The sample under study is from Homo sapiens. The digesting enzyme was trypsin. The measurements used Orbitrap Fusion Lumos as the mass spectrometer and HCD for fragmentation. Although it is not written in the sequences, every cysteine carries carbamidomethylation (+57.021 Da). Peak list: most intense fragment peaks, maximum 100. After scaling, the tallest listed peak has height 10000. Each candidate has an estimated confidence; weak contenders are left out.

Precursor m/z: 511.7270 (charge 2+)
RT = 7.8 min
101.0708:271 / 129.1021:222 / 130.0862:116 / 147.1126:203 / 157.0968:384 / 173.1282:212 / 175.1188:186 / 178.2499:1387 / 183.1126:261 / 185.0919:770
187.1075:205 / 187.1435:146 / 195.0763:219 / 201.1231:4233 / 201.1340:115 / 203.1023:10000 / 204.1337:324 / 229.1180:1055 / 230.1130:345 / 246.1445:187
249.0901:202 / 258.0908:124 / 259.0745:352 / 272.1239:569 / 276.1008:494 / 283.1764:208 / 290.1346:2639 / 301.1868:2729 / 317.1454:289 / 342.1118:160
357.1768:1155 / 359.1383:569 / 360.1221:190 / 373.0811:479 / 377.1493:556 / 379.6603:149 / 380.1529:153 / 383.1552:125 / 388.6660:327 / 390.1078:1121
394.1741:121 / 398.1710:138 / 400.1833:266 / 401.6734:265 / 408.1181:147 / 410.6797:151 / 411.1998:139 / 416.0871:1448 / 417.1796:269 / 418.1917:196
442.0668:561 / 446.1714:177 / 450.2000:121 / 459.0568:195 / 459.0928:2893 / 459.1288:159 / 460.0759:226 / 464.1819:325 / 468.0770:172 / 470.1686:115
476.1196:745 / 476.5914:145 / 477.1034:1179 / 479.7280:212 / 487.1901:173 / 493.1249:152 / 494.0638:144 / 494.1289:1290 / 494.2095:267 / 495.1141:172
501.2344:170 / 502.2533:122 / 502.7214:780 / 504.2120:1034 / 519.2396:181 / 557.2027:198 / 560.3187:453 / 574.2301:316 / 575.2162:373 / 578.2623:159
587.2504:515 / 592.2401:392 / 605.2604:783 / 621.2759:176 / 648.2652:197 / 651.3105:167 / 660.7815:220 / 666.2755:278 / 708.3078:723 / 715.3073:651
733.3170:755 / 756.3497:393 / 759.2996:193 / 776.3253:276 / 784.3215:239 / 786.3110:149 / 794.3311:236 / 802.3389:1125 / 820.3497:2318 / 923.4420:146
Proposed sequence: DIQM(+15.99)TQSPS
Conf.: 99%
Modified residues: oxidation on M4
Monoisotopic mass: 1021.4386 Da
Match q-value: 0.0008
Peptide ends: one end was not made by the enzyme
Ions assigned:
ion	m/z
imm(Q)	101.0708
y2-H2O+	185.0919
a2+	201.1231
y2+	203.1023
b2+	229.1180
internal-TQ	230.1130
internal-M(+15.99)T	249.0901
y3-H2O+	272.1239
internal-QM(+15.99)	276.1008
y3+	290.1346
internal-TQS	317.1454
b3+	357.1768
internal-QM(+15.99)T-H2O	359.1383
internal-QM(+15.99)T	377.1493
y4-H2O+	400.1833
y4+	418.1917
internal-M(+15.99)TQS	464.1819
p-CH4SO++	479.7280
b4-NH3+	487.1901
y5-H2O+	501.2344
p-H2O++	502.7214
b4+	504.2120
y5+	519.2396
b5-H2O+	587.2504
b5+	605.2604
y6-H2O+	648.2652
y6+	666.2755
b6-H2O+	715.3073
b6+	733.3170
b7-CH4SO+	756.3497
y7-H2O+	776.3253
y7+	794.3311
b7-H2O+	802.3389
b7+	820.3497